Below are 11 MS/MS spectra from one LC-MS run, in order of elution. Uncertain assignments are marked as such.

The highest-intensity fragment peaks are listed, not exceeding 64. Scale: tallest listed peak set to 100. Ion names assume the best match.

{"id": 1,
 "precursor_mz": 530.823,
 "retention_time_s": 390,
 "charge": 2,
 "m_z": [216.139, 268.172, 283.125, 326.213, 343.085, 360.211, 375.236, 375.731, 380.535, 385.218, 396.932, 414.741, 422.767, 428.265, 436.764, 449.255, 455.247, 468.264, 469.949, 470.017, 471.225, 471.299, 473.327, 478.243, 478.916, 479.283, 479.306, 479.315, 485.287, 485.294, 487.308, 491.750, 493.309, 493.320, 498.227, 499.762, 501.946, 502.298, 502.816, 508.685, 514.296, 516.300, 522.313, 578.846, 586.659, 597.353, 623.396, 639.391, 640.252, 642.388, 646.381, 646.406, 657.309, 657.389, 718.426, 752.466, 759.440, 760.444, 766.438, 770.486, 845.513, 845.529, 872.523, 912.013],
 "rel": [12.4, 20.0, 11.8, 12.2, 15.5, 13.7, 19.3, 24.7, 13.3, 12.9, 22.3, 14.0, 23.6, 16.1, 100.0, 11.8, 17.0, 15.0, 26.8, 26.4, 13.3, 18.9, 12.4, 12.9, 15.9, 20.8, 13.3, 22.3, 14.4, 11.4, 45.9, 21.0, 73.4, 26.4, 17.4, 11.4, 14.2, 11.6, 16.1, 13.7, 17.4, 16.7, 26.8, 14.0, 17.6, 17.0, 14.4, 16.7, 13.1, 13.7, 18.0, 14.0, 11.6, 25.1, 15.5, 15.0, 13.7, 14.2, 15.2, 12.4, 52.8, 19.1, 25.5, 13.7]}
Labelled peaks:
436.764  b8^2+
487.308  y9^2+
493.309  b9^2+
502.298  b5
522.313  prec-17^2+
646.381  y6
759.440  b7
845.513  y8
872.523  b8
Best candidate: SKKASEKLLG
Chance of being right: 99%
Calculated monoisotopic mass: 1059.6288 Da
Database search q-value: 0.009

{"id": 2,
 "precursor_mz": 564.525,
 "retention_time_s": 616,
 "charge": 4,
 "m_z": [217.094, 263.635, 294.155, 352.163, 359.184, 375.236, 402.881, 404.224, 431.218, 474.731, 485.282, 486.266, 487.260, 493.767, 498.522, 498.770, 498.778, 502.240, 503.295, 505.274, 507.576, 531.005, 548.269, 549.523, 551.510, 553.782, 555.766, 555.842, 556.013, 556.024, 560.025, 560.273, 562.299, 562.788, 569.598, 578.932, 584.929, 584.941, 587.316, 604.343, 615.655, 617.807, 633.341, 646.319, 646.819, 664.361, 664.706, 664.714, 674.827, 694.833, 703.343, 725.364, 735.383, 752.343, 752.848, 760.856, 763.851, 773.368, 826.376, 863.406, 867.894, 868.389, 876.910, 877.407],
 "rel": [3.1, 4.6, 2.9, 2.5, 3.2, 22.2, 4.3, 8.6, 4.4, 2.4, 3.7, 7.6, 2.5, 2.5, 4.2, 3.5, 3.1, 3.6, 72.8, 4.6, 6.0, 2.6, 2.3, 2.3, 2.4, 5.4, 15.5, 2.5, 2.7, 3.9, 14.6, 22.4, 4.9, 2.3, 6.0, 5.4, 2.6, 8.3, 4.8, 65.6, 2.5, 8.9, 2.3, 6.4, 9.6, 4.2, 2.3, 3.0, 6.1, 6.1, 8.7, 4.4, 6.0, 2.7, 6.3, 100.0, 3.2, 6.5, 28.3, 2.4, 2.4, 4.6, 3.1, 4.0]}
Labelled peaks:
375.236  y3
431.218  b11^3+
485.282  y4-18
486.266  y4-17
487.260  internal-TQTR
502.240  y10-18^2+
503.295  y4
507.576  b14^3+
553.782  b9^2+
560.025  prec-18^4+
560.273  prec-17^4+
584.941  b16^3+
587.316  y5-17
604.343  y5
617.807  b10^2+
646.319  b11^2+
646.819  b11^2+ isotope
674.827  b12^2+
694.833  b13-17^2+
703.343  b13^2+
735.383  y6
752.343  b14-17^2+
760.856  b14^2+
826.376  b15^2+
867.894  b16-18^2+
868.389  b16-17^2+
876.910  b16^2+
877.407  b16^2+ isotope
Best candidate: MQSQRRVYGQGGGDMTQTRV
Chance of being right: 90%
Calculated monoisotopic mass: 2254.0695 Da
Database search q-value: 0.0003

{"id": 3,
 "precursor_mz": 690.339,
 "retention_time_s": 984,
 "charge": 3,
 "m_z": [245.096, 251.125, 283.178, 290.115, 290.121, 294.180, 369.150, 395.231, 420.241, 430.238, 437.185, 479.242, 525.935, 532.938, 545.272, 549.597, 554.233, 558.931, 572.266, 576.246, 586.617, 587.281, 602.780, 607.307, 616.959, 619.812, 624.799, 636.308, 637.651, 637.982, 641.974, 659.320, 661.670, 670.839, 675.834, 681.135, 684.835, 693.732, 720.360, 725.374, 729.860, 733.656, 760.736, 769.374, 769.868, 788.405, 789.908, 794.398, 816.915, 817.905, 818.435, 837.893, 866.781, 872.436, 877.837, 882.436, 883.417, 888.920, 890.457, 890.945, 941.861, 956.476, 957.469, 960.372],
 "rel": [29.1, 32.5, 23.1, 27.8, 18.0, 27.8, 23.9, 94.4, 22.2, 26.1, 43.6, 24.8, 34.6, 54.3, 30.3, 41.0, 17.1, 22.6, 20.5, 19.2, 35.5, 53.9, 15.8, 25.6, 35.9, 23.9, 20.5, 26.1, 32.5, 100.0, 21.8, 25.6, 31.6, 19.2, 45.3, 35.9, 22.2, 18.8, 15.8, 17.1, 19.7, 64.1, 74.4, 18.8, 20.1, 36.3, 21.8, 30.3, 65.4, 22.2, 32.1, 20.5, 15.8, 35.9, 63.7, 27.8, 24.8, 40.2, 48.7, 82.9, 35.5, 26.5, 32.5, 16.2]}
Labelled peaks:
283.178  internal-GPK
290.115  b3
294.180  y2
395.231  y3
437.185  b4
545.272  y10^2+
637.651  y18^3+
675.834  y13^2+
769.374  b16^2+
769.868  b16^2+ isotope
788.405  y15^2+
816.915  y16^2+
837.893  b17^2+
890.457  y17^2+
Best candidate: SAMFGPKGFGRGGAESHTFK
Chance of being right: 90%
Calculated monoisotopic mass: 2067.9949 Da
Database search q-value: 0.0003
From protein: Cysteine-rich protein 1 (Crip1, P63254)
Location: 58-77

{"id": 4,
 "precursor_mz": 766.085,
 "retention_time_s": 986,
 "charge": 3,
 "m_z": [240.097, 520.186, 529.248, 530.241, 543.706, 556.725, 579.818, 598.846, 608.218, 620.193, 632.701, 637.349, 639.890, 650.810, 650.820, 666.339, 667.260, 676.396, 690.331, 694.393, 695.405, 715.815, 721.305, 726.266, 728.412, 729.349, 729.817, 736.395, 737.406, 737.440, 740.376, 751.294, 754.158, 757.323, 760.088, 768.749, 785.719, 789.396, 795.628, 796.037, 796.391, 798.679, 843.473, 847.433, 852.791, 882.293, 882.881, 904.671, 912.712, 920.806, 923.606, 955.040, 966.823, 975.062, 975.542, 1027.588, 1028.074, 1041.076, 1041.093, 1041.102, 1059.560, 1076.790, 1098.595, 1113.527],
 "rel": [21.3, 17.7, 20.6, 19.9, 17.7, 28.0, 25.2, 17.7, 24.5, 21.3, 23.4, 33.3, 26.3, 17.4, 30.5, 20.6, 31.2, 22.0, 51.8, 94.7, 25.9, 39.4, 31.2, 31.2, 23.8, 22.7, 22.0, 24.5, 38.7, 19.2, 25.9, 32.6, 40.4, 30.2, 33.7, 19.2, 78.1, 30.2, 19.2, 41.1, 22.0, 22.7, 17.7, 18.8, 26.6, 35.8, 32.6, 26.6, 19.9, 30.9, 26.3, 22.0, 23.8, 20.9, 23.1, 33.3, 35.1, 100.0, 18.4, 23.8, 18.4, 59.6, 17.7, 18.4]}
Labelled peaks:
579.818  y10^2+
694.393  y19^3+
760.088  prec-18^3+
843.473  y15^2+
955.040  y17-18^2+
1027.588  b19^2+
1041.076  y19^2+
1059.560  y9
Best candidate: SQPGQLKTIGQVKSQTMLKSH
Chance of being right: 90%
Calculated monoisotopic mass: 2295.2369 Da
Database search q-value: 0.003
From protein: Seminal vesicle secretory protein 3A (Svs3a, F2Z472)
Location: 132-152

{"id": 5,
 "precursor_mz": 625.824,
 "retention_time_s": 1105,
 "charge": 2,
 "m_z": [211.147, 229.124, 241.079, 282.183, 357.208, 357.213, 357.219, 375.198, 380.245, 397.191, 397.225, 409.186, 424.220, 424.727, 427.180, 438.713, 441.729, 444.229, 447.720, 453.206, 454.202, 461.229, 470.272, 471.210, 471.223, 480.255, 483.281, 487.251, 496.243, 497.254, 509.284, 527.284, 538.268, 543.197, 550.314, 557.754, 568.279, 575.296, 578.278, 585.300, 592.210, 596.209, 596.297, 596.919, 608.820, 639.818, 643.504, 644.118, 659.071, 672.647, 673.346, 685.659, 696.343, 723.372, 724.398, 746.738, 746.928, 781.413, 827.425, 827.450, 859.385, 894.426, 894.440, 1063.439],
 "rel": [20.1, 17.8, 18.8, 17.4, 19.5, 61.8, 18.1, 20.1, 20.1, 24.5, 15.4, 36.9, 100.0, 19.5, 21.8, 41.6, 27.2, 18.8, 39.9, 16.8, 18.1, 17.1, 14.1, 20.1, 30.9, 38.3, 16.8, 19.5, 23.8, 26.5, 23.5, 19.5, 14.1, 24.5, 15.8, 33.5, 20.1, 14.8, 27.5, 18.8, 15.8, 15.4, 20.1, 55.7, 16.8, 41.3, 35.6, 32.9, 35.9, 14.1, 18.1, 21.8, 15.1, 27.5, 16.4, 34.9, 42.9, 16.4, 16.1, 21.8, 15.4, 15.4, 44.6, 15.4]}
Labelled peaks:
357.213  y4
424.220  b4
673.346  y8
827.425  y10
894.426  b10
Best candidate: PTPQPGTGGTPLAG
Chance of being right: 60%
Not ruled out: something else 40%

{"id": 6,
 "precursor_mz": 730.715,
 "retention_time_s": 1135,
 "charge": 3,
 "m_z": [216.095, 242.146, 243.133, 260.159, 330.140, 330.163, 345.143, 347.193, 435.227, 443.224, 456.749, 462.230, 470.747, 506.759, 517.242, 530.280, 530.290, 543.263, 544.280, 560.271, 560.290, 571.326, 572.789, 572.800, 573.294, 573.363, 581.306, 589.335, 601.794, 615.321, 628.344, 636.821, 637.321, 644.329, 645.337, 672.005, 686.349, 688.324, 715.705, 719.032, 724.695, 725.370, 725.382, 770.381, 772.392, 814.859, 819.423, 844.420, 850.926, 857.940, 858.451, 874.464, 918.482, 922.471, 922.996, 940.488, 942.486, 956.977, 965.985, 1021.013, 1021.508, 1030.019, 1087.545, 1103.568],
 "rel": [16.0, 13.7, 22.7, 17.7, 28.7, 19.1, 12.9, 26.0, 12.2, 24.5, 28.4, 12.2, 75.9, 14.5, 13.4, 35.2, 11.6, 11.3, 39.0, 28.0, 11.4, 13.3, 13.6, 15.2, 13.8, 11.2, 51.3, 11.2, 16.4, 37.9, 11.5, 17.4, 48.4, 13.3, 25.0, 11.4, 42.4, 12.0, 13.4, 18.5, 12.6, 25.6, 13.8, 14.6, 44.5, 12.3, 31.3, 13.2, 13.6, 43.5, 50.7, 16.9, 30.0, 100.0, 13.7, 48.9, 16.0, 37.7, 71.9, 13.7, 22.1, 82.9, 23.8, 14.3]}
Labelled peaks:
243.133  y2-17
260.159  y2
330.140  b4
330.163  y3-17
345.143  internal-SQE
347.193  y3
435.227  b10^2+
443.224  b5
462.230  b11-17^2+
470.747  b11^2+
544.280  b12^2+
571.326  b6
572.789  b13^2+
573.294  b13^2+ isotope
636.821  b14^2+
686.349  b15^2+
724.695  prec-18^3+
772.392  b9
819.423  y7
857.940  b18^2+
874.464  y17^2+
918.482  y8
922.471  b19^2+
940.488  b11
956.977  b20-18^2+
965.985  b20^2+
1021.013  b21-18^2+
1021.508  b21-17^2+
1030.019  b21^2+
1087.545  b12
1103.568  y10
Best candidate: SGGQLKSGGPAFGQVKSQESQI
Chance of being right: 99%
Calculated monoisotopic mass: 2189.1077 Da
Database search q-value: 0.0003

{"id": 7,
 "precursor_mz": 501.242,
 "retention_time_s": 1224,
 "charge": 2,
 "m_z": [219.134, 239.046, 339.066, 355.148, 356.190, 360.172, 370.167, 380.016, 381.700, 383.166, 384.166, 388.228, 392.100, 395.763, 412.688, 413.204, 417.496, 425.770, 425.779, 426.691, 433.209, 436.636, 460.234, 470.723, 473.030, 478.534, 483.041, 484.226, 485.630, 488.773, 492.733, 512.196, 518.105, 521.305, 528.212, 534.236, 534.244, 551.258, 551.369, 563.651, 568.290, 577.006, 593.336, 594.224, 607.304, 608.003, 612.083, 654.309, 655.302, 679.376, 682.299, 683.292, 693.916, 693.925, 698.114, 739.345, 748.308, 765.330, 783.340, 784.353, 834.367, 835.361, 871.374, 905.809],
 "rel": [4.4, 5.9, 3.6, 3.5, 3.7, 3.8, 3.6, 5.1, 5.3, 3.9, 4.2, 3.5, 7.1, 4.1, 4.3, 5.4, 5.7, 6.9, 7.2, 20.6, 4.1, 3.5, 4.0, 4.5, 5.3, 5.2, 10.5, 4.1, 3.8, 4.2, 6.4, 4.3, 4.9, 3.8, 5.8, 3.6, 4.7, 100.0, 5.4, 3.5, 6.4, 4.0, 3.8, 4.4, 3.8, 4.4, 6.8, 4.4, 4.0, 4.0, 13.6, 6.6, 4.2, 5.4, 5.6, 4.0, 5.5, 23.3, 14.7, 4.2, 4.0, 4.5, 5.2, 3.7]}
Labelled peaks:
219.134  y2
383.166  b7-18^2+
426.691  b8-18^2+
433.209  y4-18
492.733  prec-17^2+
534.236  b5-17
551.258  b5
682.299  b6
765.330  b7-18
783.340  b7
Best candidate: HALNDMTSI
Chance of being right: 90%
Calculated monoisotopic mass: 1000.4648 Da
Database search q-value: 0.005

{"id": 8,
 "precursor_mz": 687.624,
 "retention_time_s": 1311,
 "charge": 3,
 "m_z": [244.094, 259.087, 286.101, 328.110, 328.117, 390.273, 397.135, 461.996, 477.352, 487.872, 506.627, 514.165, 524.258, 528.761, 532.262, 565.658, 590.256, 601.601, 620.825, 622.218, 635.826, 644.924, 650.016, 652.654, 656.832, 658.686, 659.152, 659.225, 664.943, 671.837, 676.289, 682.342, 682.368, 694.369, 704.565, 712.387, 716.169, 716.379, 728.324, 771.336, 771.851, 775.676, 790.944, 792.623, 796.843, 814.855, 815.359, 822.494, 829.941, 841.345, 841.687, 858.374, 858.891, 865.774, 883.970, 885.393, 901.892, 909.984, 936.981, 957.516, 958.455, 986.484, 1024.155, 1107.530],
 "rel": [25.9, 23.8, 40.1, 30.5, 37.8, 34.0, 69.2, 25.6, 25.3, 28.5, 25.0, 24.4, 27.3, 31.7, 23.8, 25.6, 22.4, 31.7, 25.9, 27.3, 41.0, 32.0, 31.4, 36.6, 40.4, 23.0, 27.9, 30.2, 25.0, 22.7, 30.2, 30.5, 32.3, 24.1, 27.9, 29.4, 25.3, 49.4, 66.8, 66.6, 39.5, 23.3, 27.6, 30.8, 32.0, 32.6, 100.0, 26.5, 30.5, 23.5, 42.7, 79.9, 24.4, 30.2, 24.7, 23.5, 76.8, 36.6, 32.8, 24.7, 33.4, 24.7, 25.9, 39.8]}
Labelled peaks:
328.117  b3-18
771.336  y15^2+
814.855  y16^2+
858.374  y17^2+
901.892  y18^2+
1107.530  y11
Best candidate: EESSSSSEMSSSGGHFGLKM
Chance of being right: 90%
Calculated monoisotopic mass: 2059.8463 Da
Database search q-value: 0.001
From protein: Seminal vesicle secretory protein 5 (Svs5, P30933)
Location: 81-100

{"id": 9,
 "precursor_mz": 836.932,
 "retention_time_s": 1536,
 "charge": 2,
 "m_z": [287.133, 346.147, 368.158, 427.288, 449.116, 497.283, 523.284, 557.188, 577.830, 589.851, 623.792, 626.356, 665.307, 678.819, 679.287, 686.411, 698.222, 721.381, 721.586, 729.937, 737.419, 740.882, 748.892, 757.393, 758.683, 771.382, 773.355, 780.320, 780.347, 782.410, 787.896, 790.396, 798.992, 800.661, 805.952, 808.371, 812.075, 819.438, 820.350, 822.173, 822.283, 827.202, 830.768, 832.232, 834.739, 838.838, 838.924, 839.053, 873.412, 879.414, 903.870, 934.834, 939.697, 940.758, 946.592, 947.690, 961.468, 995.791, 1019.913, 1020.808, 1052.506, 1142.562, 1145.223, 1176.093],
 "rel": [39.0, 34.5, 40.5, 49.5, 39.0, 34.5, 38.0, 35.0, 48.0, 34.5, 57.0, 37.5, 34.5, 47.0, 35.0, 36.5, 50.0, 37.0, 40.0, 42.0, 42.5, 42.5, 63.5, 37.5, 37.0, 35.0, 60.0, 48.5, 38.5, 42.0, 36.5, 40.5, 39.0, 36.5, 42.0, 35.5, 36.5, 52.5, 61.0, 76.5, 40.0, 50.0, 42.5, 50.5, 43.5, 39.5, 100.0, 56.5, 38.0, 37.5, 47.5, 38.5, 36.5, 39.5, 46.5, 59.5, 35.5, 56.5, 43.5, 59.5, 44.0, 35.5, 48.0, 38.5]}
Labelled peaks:
427.288  y4
623.792  b11^2+
771.382  b14^2+
820.350  b7
Best candidate: FVESQNDPKNSPVVL
Chance of being right: 60%
Not ruled out: something else 40%

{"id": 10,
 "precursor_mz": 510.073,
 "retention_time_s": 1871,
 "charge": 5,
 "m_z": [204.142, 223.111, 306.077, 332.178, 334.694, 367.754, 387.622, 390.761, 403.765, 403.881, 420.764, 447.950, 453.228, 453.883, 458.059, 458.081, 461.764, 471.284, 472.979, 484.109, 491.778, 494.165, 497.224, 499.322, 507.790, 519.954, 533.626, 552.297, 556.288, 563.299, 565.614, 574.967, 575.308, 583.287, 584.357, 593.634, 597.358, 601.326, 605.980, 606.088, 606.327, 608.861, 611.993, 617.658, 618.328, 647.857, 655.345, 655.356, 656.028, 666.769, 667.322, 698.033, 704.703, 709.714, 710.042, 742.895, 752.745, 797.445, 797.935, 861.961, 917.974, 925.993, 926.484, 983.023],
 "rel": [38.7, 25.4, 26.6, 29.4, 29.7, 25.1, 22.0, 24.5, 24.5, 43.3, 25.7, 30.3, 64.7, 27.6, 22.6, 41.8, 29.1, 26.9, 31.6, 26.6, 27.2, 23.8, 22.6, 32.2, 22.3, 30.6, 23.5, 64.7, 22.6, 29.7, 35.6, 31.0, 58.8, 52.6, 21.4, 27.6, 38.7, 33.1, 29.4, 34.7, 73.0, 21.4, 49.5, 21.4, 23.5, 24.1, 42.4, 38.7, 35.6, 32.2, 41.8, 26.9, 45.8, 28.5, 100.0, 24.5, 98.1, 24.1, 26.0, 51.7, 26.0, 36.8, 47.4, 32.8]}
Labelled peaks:
453.228  y3
471.284  internal-WRK
552.297  y4
583.287  b5
617.658  y14^3+
647.857  y10^2+
655.356  y15^3+
667.322  y5
709.714  y16^3+
797.445  y12^2+
861.961  y13^2+
925.993  y14^2+
Best candidate: GAYKYIQELWRKKQSDVMRF
Chance of being right: 90%
Calculated monoisotopic mass: 2545.3264 Da
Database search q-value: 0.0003
From protein: Large ribosomal subunit protein eL15 (Rpl15, Q9CZM2)
Location: 2-21

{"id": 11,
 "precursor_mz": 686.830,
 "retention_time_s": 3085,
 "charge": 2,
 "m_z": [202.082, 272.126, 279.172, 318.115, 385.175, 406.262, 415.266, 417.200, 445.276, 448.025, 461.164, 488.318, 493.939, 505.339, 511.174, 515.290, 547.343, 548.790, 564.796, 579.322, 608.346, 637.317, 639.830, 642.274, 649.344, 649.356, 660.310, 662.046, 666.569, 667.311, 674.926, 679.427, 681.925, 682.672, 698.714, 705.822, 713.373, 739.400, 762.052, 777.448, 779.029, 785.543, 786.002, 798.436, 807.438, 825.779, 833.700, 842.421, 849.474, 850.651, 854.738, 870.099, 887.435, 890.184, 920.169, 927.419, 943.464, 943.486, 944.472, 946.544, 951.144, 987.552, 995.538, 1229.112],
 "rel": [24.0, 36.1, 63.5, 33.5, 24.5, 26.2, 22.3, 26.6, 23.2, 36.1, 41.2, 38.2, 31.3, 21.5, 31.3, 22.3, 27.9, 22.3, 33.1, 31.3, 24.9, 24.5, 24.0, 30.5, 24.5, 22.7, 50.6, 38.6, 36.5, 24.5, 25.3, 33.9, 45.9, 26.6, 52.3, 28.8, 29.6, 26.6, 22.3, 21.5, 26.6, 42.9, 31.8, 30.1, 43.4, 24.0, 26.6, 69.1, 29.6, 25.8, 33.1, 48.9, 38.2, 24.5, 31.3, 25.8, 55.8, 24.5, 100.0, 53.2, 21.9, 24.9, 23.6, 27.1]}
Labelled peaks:
202.082  b2
279.172  y2
642.274  b6-18
713.373  y5
842.421  y6
943.464  y7
Best candidate: NSDLTEFMRLF
Chance of being right: 90%
Calculated monoisotopic mass: 1371.6493 Da
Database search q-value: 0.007
From protein: Tripeptidyl-peptidase 1 (Tpp1, O89023)
Location: 236-246

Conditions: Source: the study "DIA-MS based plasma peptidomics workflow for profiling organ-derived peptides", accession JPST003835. The sample comes from Mus musculus. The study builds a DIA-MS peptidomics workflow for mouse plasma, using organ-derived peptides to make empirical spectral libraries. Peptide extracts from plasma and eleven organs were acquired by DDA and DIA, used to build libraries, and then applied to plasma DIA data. The sample: material: muscle; extract: endogenous peptide extract. No protease was used to prepare these peptides. The mass spectrometer was timsTOF HT.